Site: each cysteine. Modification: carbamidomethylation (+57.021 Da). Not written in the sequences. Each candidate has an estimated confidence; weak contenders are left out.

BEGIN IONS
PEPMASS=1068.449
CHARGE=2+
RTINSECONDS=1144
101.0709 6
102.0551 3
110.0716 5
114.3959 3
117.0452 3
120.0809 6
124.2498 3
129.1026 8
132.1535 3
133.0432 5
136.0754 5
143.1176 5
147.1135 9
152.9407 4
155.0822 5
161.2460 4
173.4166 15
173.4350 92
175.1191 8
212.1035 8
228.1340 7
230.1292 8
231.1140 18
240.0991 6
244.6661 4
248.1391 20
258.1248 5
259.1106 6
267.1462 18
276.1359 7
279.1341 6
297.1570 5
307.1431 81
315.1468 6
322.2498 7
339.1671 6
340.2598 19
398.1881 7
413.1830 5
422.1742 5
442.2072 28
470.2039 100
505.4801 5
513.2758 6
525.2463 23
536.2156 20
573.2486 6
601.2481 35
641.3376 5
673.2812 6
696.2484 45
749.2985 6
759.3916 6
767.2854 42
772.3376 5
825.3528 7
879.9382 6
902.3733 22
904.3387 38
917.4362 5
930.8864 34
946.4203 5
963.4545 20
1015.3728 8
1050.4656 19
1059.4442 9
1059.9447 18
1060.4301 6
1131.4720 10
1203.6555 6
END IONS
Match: QFGPGMMQQVQHACNDCK, probability 99%
Formula: C86H134N28O28S4 | Bond coverage: 10 of 17 | Source protein: Chaperone protein dnaJ 2 (ATJ2, P42825) | Taxon: Arabidopsis thaliana | Order not fixed by the main ion series: Q1-F2, P4-Q9, V10-Q11
Annotation: [(101.0709, "a1"), (110.0716, "imm(H)"), (120.0809, "imm(F)"), (129.1026, "y1-H2O"), (133.0432, "imm(C(cam))"), (147.1135, "y1"), (155.0822, "internal GP"), (212.1035, "internal GPG"), (228.1340, "internal QV"), (248.1391, "a2"), (258.1248, "b2-H2O"), (259.1106, "b2-NH3"), (276.1359, "b2"), (307.1431, "y2"), (315.1468, "b3-H2O"), (413.1830, "b4-NH3"), (422.1742, "y3"), (470.2039, "b5-NH3"), (536.2156, "y4"), (601.2481, "b6-NH3"), (673.2812, "internal PGMMQQ"), (696.2484, "y5"), (767.2854, "y6"), (902.3733, "y15^2+"), (904.3387, "y7"), (930.8864, "y16^2+"), (1015.3728, "y8-NH3"), (1059.4442, "precursor-H2O^2+"), (1059.9447, "precursor-NH3^2+"), (1131.4720, "y9")]

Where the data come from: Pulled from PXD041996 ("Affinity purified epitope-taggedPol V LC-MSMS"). Organism(s): Arabidopsis thaliana. Sample conditions: strain: T87 cell line; material: cultured cells; genotype: stably expressing 3xFLAG-10xHis-NRPE1 and GFP; extract: anti-FLAG affinity purified Pol V complex; medium: JPL3 medium. Digestion was done with trypsin. MS/MS on Q Exactive, fragmentation by HCD.